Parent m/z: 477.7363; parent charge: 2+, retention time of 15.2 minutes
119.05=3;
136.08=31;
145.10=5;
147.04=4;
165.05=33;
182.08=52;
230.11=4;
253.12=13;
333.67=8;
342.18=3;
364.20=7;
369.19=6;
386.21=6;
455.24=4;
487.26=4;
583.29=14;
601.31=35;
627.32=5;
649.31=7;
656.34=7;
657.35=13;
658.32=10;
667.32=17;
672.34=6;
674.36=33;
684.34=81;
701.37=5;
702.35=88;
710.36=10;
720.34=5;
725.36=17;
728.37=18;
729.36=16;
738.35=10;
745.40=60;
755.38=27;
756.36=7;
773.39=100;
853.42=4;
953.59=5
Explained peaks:
- y1 +Y, 182.08
- y2 +A, 253.12
- y6, 725.36
- y7 +Q, 853.42
- b2 +TQ, 230.11
- b3 +R, 386.21
- b4 +T, 487.26
- b5 +N, 601.31
- b6 +T, 702.35
- b7 +A, 773.39
- b3-NH3, 369.19
- b5-H2O, 583.29
- b6-H2O, 684.34
- b7-H2O, 755.38
- b7-NH3, 756.36
- a6, 674.36
- a7, 745.40
- Y immonium, 136.08
Top hit: TQRTNTAY
Assignment confidence: high, 99%
Chemical formula: C39H63N13O15
Calculated mass: 953.4567 Da
Error: +1.5 ppm
Share of listed intensity explained: 75%
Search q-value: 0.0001
Protein: Mediator of RNA polymerase II transcription subunit 14 (MED14, O60244)
Position in protein: 894-901
Organism: Homo sapiens
Precursor neutral mass: 953.458 Da
Order not shown by the fragments: none

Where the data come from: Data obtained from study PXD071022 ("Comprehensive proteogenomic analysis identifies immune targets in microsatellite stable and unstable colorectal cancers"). Sampled organism(s): Homo sapiens. Sample conditions: material: primary tumor tissue (colon); clinical group: colorectal adenocarcinoma; extract: HLA class I peptides (W6/32 immunoprecipitation). Measurement was carried out with no protease digestion. Mass spectrometer used: Orbitrap Ascend.